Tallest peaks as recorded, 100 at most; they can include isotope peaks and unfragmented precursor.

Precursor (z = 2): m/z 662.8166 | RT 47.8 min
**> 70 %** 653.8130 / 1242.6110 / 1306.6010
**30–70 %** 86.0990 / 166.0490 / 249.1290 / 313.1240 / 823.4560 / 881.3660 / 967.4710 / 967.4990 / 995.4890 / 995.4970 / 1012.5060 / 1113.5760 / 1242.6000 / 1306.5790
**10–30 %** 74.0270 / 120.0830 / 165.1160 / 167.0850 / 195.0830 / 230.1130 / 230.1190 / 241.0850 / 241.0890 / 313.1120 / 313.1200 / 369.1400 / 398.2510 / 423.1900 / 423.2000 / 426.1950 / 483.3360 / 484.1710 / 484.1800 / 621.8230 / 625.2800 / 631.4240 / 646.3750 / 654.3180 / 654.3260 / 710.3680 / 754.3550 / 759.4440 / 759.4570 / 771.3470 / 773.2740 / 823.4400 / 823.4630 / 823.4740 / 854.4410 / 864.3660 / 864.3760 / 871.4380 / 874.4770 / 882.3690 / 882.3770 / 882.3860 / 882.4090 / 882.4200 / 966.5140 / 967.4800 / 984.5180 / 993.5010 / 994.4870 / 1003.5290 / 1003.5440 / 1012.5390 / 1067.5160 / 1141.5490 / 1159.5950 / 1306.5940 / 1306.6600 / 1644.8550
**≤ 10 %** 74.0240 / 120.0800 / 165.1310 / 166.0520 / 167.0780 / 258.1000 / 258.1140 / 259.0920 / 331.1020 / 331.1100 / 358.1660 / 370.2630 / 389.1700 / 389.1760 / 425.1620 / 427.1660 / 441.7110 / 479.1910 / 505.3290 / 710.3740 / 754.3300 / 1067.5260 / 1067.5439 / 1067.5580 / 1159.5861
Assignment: QEEDLRQIFM(+15.99)
Assignment confidence: firm
Also possible: none in contention
PTMs: oxidation on M10
Chemical formula: C56H89N15O20S
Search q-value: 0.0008
Protein match: Exportin-4 (XPO4, Q9C0E2)
Protein positions: 191-200
Protein's organism: Homo sapiens
Observed mass: 1323.619 Da
Explained peaks:
mz,ion
166.05,y1
313.12,y2
710.37,y5
823.46,y6
1067.52,y8
1012.51,b8
1159.59,b9
874.48,y7-64
241.09,b2-17
369.14,b3-18
484.17,b4-18
754.33,b6-17
882.39,b7-17
994.49,b8-18
995.49,b8-17
1141.55,b9-18
230.11,a2
653.81,prec-18^2+
398.25,int. LRQ
86.10,L/I immonium
120.08,F immonium
654.32,prec-18^2+ iso1

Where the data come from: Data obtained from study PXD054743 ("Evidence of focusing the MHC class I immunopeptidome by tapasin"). The sample under study is from Homo sapiens. Sample details: strain: LCL 721.220; material: B-lymphoblast cell line; genotype: HLA-B*44:05 with tapasin; extract: MHC class I immunoaffinity purified peptides, acid eluted; fraction: 4. These are peptides measured without any protease digest. Tandem mass spectra were obtained on TripleTOF 5600.